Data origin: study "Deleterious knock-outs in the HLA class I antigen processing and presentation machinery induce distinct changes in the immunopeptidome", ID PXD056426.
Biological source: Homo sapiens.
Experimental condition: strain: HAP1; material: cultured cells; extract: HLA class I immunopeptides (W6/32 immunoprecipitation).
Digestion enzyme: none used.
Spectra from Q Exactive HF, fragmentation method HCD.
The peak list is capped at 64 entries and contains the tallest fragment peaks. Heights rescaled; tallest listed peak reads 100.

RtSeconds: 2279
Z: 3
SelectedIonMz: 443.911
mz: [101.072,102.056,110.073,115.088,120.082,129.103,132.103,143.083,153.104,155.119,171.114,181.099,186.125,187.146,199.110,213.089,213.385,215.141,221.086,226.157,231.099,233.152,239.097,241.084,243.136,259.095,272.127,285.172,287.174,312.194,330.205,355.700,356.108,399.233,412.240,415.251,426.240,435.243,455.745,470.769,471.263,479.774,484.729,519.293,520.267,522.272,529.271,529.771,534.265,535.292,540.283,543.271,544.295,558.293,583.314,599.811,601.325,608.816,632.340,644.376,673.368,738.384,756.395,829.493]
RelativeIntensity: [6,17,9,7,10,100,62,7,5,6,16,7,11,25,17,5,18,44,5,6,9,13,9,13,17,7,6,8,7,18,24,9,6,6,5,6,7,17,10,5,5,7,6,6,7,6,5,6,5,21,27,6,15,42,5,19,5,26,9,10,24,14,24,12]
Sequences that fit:
  LEEEGKQREVL (secure, 99%)
PTMs: none; Theoretical neutral mass: 1328.6936 Da; Cleavages seen: 6 of 10; Protein's organism: Homo sapiens; Precursor neutral mass: 1328.711 Da; Residues the ladder does not order: G5-K6, Q7-V10
Peak assignments: {"101.072": "immonium Q", "102.056": "immonium E", "132.103": "y1", "215.141": "a2", "243.136": "b2", "415.251": "y7++", "470.769": "y8-H2O++", "471.263": "y8-NH3++", "479.774": "y8++", "535.292": "y9-H2O++", "544.295": "y9++", "599.811": "b10++", "608.816": "y10++", "644.376": "y5", "829.493": "y7"}